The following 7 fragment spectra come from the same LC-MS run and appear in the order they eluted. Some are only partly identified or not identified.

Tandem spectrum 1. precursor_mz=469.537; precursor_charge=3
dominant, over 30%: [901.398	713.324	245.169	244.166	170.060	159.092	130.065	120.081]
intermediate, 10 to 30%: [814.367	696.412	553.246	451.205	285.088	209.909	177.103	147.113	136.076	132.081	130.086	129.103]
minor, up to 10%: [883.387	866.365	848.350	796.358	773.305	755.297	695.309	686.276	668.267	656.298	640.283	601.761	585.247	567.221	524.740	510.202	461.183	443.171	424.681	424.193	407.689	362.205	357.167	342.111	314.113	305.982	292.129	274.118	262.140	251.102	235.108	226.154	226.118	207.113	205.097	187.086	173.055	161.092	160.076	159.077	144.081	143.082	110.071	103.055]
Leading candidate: WDGFSTGAH(cam)EDK
Estimated probability: 65%
Not ruled out: WDGFSTGAHE(cam)DK, 10%
The fragments leave the site open.
Annotation (first sequence):
| m/z | ion |
|---|---|
| 110.07 | imm(H) |
| 120.08 | imm(F) |
| 129.10 | y1-H2O |
| 130.09 | y1-NH3 |
| 147.11 | y1 |
| 159.08 | int TG |
| 159.09 | imm(W) |
| 173.06 | int DG |
| 177.10 | int GF-CO |
| 187.09 | y3-H2O++ |
| 205.10 | int GF |
| 207.11 | int FS-CO |
| 235.11 | int FS |
| 262.14 | y2 |
| 274.12 | a2 |
| 292.13 | int GFS |
| 357.17 | y6++ |
| 407.69 | y7++ |
| 424.19 | int TGAH(cam) |
| 451.21 | y8++ |
| 524.74 | y9++ |
| 553.25 | y10++ |
| 601.76 | y11-H2O++ |
| 656.30 | y5 |
| 695.31 | y6-H2O |
| 713.32 | y6 |
| 796.36 | y7-H2O |
| 814.37 | y7 |
| 883.39 | y8-H2O |
| 901.40 | y8 |

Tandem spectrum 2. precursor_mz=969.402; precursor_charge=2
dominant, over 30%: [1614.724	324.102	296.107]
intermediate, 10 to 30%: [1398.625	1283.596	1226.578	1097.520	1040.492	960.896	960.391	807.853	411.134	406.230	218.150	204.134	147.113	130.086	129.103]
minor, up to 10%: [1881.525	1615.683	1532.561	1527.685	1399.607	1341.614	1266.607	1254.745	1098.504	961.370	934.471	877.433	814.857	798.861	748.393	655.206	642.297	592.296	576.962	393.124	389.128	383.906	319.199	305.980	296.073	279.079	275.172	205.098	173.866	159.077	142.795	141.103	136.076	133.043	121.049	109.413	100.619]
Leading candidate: C(cam)YSEDWYE(cam)RGESTAK
Estimated probability: 65%
Not ruled out: none found
Annotation:
| m/z | ion |
|---|---|
| 129.10 | y1-H2O |
| 130.09 | y1-NH3 |
| 133.04 | a1 |
| 136.08 | imm(Y) |
| 147.11 | y1 |
| 218.15 | y2 |
| 296.11 | a2 |
| 319.20 | y3 |
| 324.10 | b2 |
| 393.12 | b3-H2O |
| 406.23 | y4 |
| 411.13 | b3 |
| 592.30 | y6 |
| 642.30 | y10++ |
| 655.21 | b5 |
| 748.39 | y7 |
| 798.86 | y13-H2O++ |
| 807.85 | y13++ |
| 934.47 | y8 |
| 960.39 | precursor-H2O++ |
| 960.90 | precursor-NH3++ |
| 1097.52 | y9 |
| 1283.60 | y10 |
| 1398.63 | y11 |
| 1527.69 | y12 |
| 1532.56 | b11 |
| 1614.72 | y13 |

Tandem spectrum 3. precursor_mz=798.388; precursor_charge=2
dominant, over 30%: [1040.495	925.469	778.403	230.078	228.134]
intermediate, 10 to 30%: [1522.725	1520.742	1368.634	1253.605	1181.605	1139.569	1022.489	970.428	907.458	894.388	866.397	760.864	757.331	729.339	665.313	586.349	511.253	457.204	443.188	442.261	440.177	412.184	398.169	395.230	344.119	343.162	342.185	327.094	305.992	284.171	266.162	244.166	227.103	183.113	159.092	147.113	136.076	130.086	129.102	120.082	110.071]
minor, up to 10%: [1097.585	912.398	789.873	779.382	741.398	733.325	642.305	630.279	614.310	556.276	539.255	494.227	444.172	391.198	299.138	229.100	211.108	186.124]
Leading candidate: INDNVDFLD(-h2o)HFHK
Estimated probability: 85%
Not ruled out: none found
Modifications: dehydration on D9; Bonds covered: 9 of 12; Source protein: YmaF family (CD630_36200, Q181M3); Organism: Clostridioides difficile
Annotation:
| m/z | ion |
|---|---|
| 110.07 | imm(H) |
| 120.08 | imm(F) |
| 129.10 | y1-H2O |
| 130.09 | y1-NH3 |
| 147.11 | y1 |
| 211.11 | b2-NH3 |
| 228.13 | b2 |
| 230.08 | int ND |
| 266.16 | y2-H2O |
| 284.17 | y2 |
| 343.16 | b3 |
| 344.12 | int NDN |
| 440.18 | b4-NH3 |
| 443.19 | int NDNV |
| 444.17 | int DNVD |
| 457.20 | b4 |
| 556.28 | b5 |
| 665.31 | y5 |
| 733.33 | y12-NH3++ |
| 778.40 | y6 |
| 789.87 | precursor-NH3++ |
| 907.46 | y7-H2O |
| 925.47 | y7 |
| 1022.49 | y8-H2O |
| 1040.50 | y8 |
| 1139.57 | y9 |
| 1253.61 | y10 |
| 1368.63 | y11 |

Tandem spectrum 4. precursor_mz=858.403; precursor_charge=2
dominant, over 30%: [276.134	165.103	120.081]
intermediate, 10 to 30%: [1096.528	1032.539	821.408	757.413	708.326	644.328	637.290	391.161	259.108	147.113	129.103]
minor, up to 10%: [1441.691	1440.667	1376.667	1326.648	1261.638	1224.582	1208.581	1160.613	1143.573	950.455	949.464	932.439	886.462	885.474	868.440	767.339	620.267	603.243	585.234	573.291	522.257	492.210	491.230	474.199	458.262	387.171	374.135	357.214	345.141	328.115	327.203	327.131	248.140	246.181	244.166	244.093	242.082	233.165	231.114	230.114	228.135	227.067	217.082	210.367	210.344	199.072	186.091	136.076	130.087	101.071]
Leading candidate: FQN(deam)TQFQLADM(ox)EVK
Estimated probability: 99%
Not ruled out: none found
Modifications: deamidation on N3 and oxidation on M11; Bonds covered: 11 of 13; Source protein: Butyryl-CoA dehydrogenase (bcd2, Q18AQ1); Organism: Clostridioides difficile
Annotation:
| m/z | ion |
|---|---|
| 101.07 | imm(Q) |
| 120.08 | imm(F) |
| 129.10 | y1-H2O |
| 130.09 | y1-NH3 |
| 147.11 | y1 |
| 199.07 | int N(deam)T-H2O |
| 217.08 | int N(deam)T |
| 230.11 | int TQ |
| 244.09 | int QN(deam) |
| 246.18 | y2 |
| 248.14 | a2 |
| 259.11 | b2-NH3 |
| 276.13 | b2 |
| 327.13 | int QN(deam)T-H2O |
| 345.14 | int QN(deam)T |
| 357.21 | y3-H2O |
| 374.14 | b3-NH3 |
| 391.16 | b3 |
| 458.26 | y4-CH4SO |
| 474.20 | b4-H2O |
| 492.21 | b4 |
| 522.26 | y4 |
| 573.29 | y5-CH4SO |
| 603.24 | b5-NH3 |
| 620.27 | b5 |
| 637.29 | y5 |
| 644.33 | y6-CH4SO |
| 708.33 | y6 |
| 757.41 | y7-CH4SO |
| 767.34 | b6 |
| 821.41 | y7 |
| 885.47 | y8-CH4SO |
| 932.44 | y8-NH3 |
| 949.46 | y8 |
| 1032.54 | y9-CH4SO |
| 1096.53 | y9 |
| 1224.58 | y10 |
| 1261.64 | y11-CH4SO |
| 1376.67 | y12-CH4SO |
| 1440.67 | y12 |

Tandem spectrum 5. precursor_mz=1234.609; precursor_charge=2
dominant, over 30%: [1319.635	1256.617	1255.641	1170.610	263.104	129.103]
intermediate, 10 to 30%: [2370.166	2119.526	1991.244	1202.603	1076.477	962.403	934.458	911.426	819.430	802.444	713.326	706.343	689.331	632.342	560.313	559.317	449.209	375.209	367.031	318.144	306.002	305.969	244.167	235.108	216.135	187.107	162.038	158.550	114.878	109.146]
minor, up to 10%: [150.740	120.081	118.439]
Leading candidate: DFVSKELDTLPAEM(ox)DKTGVMPK with an M+1 precursor
Estimated probability: 90%
Not ruled out: none found
Modifications: oxidation on M14; Bonds covered: 9 of 21; Source protein: Acyl-CoA dehydrogenase, short-chain specific (acdB, Q188I5); Organism: Clostridioides difficile
Annotation:
| m/z | ion |
|---|---|
| 120.08 | imm(F) |
| 129.10 | y1-H2O |
| 235.11 | a2 |
| 244.17 | y2 |
| 263.10 | b2 |
| 375.21 | y3 |
| 449.21 | b4 |
| 632.34 | y6 |
| 706.34 | b6 |
| 819.43 | b7 |
| 934.46 | b8 |
| 1255.64 | y12-CH4SO |
| 1319.64 | y12 |

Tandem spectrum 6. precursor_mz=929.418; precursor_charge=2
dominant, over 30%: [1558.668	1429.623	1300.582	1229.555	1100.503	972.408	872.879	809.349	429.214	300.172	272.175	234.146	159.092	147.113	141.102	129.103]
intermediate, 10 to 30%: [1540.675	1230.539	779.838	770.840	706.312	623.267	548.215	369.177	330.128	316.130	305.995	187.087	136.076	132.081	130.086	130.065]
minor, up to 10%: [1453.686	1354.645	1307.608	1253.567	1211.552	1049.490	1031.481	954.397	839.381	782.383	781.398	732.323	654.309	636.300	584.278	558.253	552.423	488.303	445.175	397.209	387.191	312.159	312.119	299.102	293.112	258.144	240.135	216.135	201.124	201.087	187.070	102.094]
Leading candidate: LWEEAEKYWD(-h2o)EYSK
Estimated probability: 70%
Not ruled out: LWEEAEKYWDE(-h2o)YSK, 20%
The fragments leave the site open.
Source protein: Uncharacterized protein (CD630_15810, Q186D6); Organism: Clostridioides difficile
Annotation (first sequence):
| m/z | ion |
|---|---|
| 129.10 | y1-H2O |
| 130.09 | y1-NH3 |
| 136.08 | imm(Y) |
| 147.11 | y1 |
| 159.09 | imm(W) |
| 201.09 | int EA |
| 216.14 | y2-H2O |
| 234.15 | y2 |
| 240.14 | int EK-H2O |
| 258.14 | int EK |
| 272.18 | a2 |
| 293.11 | int EY |
| 300.17 | b2 |
| 312.12 | int EEA-H2O |
| 316.13 | int WE |
| 330.13 | int EEA |
| 397.21 | y3 |
| 429.21 | b3 |
| 445.18 | int WEE |
| 558.25 | b4 |
| 623.27 | y5 |
| 706.31 | y11-H2O++ |
| 770.84 | y12-H2O++ |
| 779.84 | y12++ |
| 809.35 | y6 |
| 872.88 | y13++ |
| 954.40 | y7-H2O |
| 972.41 | y7 |
| 1031.48 | b8-H2O |
| 1049.49 | b8 |
| 1100.50 | y8 |
| 1229.56 | y9 |
| 1300.58 | y10 |
| 1429.62 | y11 |
| 1540.68 | y12-H2O |
| 1558.67 | y12 |

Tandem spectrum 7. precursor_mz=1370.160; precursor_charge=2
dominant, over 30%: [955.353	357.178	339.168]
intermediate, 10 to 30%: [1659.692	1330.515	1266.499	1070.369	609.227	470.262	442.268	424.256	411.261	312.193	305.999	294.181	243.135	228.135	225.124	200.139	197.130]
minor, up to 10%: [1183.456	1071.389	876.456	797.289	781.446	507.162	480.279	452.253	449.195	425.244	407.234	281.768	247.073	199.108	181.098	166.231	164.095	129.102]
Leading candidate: ELNIPTIVSLNTIM(ox)IDGTGMC(cam)GGC(cam)R with an M+1 precursor
Estimated probability: 90%
Not ruled out: none found
Modifications: oxidation on M14, carbamidomethylation on C21 and carbamidomethylation on C24; Bonds covered: 11 of 24; Source protein: Ferredoxin--NADP(+) reductase subunit alpha (CD630_15360, Q18C55); Organism: Clostridioides difficile
Annotation:
| m/z | ion |
|---|---|
| 181.10 | int PT-H2O |
| 199.11 | int PT |
| 200.14 | int LN-CO |
| 225.12 | b2-H2O |
| 228.14 | int LN |
| 243.14 | b2 |
| 294.18 | int IPT-H2O |
| 312.19 | int IPT |
| 339.17 | b3-H2O |
| 357.18 | b3 |
| 411.26 | int PTIV |
| 442.27 | a4 |
| 449.20 | y4 |
| 452.25 | b4-H2O |
| 470.26 | b4 |
| 609.23 | y5 |
| 781.45 | b7 |
| 797.29 | y7 |
| 955.35 | y9 |
| 1070.37 | y10 |
| 1183.46 | y11 |
| 1266.50 | y12-CH4SO |
| 1330.52 | y12 |

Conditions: The sample is from Clostridioides difficile 630. Conditions of this sample: strain: 630; material: spores; extract: total spore proteins, urea 8 M. Protease for the digest: trypsin. Fragmentation: HCD; instrument: Q Exactive HF.